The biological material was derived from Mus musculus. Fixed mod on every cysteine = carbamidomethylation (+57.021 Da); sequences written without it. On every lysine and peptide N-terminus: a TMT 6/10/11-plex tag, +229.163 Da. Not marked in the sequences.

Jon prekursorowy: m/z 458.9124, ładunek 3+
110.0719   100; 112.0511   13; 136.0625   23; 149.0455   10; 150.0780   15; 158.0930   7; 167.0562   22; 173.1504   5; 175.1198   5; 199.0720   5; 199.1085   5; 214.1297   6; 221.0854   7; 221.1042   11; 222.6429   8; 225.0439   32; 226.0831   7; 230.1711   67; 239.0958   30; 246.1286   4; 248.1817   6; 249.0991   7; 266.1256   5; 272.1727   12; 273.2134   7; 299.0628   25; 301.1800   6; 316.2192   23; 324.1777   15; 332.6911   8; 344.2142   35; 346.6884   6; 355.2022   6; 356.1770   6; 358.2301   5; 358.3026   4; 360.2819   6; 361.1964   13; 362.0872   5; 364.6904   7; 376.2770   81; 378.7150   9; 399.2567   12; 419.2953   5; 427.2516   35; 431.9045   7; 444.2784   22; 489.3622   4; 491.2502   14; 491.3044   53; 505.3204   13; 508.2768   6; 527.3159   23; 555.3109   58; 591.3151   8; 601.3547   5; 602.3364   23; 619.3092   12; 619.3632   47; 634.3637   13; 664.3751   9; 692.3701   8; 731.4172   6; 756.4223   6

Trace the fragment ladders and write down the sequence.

The neutral mass of the precursor (m/z 458.9124, 3+) is 1373.715 Da.

y series, read from the C-terminus, starting from water plus a proton (19.018):
y1 376.2770: +357.2592 = K(+229.16)
y2 491.3044: +115.0274 = possibly D
y3 619.3632: +128.0588 = Q
y4 756.4223: +137.0591 = H
From the final y ion to the full peptide (MH+): 618.30 = a stretch that the mass alone does not identify

Reading the b ions from the N-terminus, with a proton (1.007) as the start:
b1 344.2142: +343.2069 = N with the terminal +229.16
b2 491.2502: +147.0360 = M(+15.99)
b3 619.3092: +128.0590 = Q

That gives NM[Oxidation]QHQ{115.0274}K; these steps do not settle the rest.

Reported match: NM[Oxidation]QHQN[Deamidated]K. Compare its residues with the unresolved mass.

115.0274 = N[Deamidated] (calculated 115.027)
Its calculated mass is 1373.713 Da, and the precursor gives 1373.715.

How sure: secure, 99%
Assigned peaks: y1 = 376.2770 | y2 = 491.3044 | y3 = 619.3632 | y4 = 756.4223 | y4(2+) = 378.7150 | b1 = 344.2142 | b2 = 491.2502 | b3 = 619.3092 | y3-H2O = 601.3547 | y3-NH3 = 602.3364 | b2-CH4SO = 427.2516 | b3-CH4SO = 555.3109 | b4-CH4SO = 692.3701 | a1 = 316.2192 | a3 = 591.3151 | immonium H = 110.0719 | whole tag = 230.1711